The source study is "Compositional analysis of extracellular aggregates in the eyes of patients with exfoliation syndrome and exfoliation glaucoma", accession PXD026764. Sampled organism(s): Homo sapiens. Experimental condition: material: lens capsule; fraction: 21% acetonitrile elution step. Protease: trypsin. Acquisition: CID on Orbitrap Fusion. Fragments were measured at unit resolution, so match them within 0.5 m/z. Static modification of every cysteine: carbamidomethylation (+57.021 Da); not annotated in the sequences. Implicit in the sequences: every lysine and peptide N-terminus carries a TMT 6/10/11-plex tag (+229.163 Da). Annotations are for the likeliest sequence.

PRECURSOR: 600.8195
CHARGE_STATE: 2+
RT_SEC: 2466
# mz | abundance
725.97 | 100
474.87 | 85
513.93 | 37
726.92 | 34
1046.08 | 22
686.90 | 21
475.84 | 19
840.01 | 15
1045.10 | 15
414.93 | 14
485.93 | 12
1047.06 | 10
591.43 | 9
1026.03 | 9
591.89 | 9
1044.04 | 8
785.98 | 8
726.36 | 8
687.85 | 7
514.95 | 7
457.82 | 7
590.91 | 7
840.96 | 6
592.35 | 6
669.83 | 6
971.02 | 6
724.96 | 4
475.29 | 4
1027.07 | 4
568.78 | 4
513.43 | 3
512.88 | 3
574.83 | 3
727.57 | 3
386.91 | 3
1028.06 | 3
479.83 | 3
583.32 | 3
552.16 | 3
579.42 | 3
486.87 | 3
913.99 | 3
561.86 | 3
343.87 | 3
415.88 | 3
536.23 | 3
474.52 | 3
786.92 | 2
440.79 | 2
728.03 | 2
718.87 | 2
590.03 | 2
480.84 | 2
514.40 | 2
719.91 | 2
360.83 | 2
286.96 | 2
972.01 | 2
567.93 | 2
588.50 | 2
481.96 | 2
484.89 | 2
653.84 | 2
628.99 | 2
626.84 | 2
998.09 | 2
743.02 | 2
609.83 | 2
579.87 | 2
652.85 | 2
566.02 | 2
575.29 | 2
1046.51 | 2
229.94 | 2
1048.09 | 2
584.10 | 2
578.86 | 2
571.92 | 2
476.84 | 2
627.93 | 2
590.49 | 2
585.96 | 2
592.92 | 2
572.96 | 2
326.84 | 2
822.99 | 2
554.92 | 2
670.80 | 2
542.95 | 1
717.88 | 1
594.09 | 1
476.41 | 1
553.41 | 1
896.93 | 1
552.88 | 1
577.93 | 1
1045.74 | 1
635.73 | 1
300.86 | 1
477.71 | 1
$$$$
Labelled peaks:
  360.83 y2
  474.87 y3
  686.90 y5
  785.98 y6
  913.99 y7
  414.93 b2
  513.93 b3
  725.97 b5
  840.01 b6
  1026.03 b7
  386.91 a2
  485.93 a3
  591.43 prec-H2O++
  415.88 b2 13C
  687.85 y5 13C
  786.92 y6 13C
  840.96 b6 13C
  1027.07 b7 13C
Possible peptides:
  GQVPDNWR, 0.98
Formula: C50[13C]4H82N15[15N]O15; Monoisotopic mass: 1199.6250 Da; Precursor mass error: -0.5 ppm; Protein: Lysyl oxidase homolog 1 (LOXL1, Q08397); Position in protein: 122-129; Taxon: Homo sapiens; Termini: one end was not made by the enzyme; Residues the ladder does not order: P4-D5